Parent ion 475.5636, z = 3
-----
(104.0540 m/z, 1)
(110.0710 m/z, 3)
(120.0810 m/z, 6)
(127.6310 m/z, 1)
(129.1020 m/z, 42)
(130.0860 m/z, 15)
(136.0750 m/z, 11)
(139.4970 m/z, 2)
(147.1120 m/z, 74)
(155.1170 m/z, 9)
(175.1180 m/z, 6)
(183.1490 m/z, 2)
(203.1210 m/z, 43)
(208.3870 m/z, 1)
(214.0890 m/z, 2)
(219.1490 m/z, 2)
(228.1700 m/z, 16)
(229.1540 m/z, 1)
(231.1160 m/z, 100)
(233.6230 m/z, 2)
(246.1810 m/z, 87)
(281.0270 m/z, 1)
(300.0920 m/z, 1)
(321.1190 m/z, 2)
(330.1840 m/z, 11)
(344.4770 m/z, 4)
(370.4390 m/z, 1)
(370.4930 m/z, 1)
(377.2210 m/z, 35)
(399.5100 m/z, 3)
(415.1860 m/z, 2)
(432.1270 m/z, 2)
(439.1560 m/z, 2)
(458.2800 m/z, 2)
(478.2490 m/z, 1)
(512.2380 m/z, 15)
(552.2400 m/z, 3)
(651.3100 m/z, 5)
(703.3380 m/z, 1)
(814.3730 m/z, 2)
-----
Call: DGHELVYVPCHR (0.90)
Modified residues: none; Formula: C62H93N19O18S; Backbone bonds with an ion: 7 of 11; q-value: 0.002; Protein match: Glycerol-3-phosphate acyltransferase (plsB, P58130); Observed mass: 1423.669 Da; Residues whose order the peaks leave open: D1-E4, C10-H11
Marked peaks:
mz,ion
175.12,y1
415.19,y3
512.24,y4
439.16,b4
552.24,b5
651.31,b6
814.37,b7
110.07,imm H
136.08,imm Y

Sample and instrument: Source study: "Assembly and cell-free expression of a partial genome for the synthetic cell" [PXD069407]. Sample conditions: material: cell-free expression reaction (PURE system); time: 16 h at 37 °C; extract: tryptic digest. Digestion of the proteins employed trypsin. Data acquired on Q Exactive.